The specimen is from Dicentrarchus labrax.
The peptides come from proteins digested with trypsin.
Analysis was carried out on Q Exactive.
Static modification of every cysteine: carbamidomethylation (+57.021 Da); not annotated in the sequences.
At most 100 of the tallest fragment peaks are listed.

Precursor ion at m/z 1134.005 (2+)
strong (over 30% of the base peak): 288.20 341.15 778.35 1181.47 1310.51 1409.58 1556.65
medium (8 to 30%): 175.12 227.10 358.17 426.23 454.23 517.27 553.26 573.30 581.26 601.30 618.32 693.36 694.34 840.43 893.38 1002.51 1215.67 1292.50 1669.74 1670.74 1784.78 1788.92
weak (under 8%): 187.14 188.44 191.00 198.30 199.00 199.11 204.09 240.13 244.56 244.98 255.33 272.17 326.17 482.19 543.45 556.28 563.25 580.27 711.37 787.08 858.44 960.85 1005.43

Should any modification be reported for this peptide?
Nope.

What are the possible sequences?
VGTPENIFVECQDCTGGDIR
Match confidence: 99%
Other contenders: none close

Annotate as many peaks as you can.
y(1) at 175.12 | TP internal at 199.11 | PE internal at 227.10 | b(3)-H2O at 240.13 | y(2) at 288.20 | PEN internal at 341.15 | PENI internal at 454.23 | y(5) at 517.27 | b(6)-H2O at 580.27 | b(6)-NH3 at 581.26 | y(6)-NH3 at 601.30 | y(6) at 618.32 | b(7)-H2O at 693.36 | b(7)-NH3 at 694.34 | b(7) at 711.37 | y(7) at 778.35 | b(8)-H2O at 840.43 | b(8) at 858.44 | y(8) at 893.38 | y(17)^2 at 1005.43 | y(10) at 1181.47 | y(11)-H2O at 1292.50 | y(11) at 1310.51 | y(12) at 1409.58 | y(13) at 1556.65 | y(14) at 1669.74 | y(14) iso1 at 1670.74

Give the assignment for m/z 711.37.
You are looking at b(7) at m/z 711.37, which corresponds to the first 7 residues (VGTPENI), charge 1+.

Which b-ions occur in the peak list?
b7 and b8.